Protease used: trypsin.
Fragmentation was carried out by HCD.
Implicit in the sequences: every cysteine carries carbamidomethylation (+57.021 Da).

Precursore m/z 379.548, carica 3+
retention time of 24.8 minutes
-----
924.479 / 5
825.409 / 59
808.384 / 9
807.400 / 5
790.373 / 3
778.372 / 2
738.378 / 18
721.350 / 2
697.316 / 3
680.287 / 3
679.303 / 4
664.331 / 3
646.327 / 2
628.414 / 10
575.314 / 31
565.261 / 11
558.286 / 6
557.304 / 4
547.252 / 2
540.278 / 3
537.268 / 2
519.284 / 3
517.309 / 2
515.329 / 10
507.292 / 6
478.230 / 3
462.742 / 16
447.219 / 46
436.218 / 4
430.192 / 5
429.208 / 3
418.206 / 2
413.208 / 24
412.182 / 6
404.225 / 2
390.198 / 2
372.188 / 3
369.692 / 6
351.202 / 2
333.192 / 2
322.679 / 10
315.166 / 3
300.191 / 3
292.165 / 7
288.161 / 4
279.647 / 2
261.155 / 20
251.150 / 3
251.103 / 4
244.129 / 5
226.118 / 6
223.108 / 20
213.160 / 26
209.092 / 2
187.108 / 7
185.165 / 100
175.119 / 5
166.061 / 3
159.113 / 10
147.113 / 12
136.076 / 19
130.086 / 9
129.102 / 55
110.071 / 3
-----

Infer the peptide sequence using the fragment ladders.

For the precursor at m/z 379.548 in charge state 3+, the neutral mass is 1135.622 Da.

Beginning at water plus a proton (19.018), read the y ions from the C-terminus:
y1 147.113: +128.095 = K
y2 261.155: +114.042 = N
y3 390.198: +129.043 = E
y4 447.219: +57.021 = G
y5 575.314: +128.095 = K
y6 738.378: +163.064 = Y
y7 825.409: +87.031 = S
y8 924.479: +99.070 = V
How far from the last y ion to MH+? 212.15 = a gap that fits L/I + V (order open)

These singly charged ions give only part of the sequence: <gap 212.15>VSYKGENK.

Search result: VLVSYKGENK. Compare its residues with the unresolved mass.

The gap of 212.15 is VL, calculated 212.152.
The whole peptide comes to 1135.624 Da, against 1135.622 measured.

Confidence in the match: 99%
Annotation:
- y1-H2O, 129.102
- y1-NH3, 130.086
- imm. Y, 136.076
- y1, 147.113
- internal VS-CO, 159.113
- a2, 185.165
- internal VS, 187.108
- b2, 213.160
- internal SY-CO, 223.108
- y2-NH3, 244.129
- internal SY, 251.103
- y2, 261.155
- y5-NH3^2, 279.647
- y5^2, 288.161
- internal YK, 292.165
- internal LVS, 300.191
- internal KGE, 315.166
- y6^2, 369.692
- y3-H2O, 372.188
- y3, 390.198
- y7^2, 413.208
- y4-H2O, 429.208
- y4-NH3, 430.192
- internal SYKG, 436.218
- y4, 447.219
- y8^2, 462.742
- internal YKGE, 478.230
- y9^2, 519.284
- y5-H2O, 557.304
- y5-NH3, 558.286
- y5, 575.314
- y6-NH3, 721.350
- y6, 738.378
- y7-H2O, 807.400
- y7-NH3, 808.384
- y7, 825.409
- y8, 924.479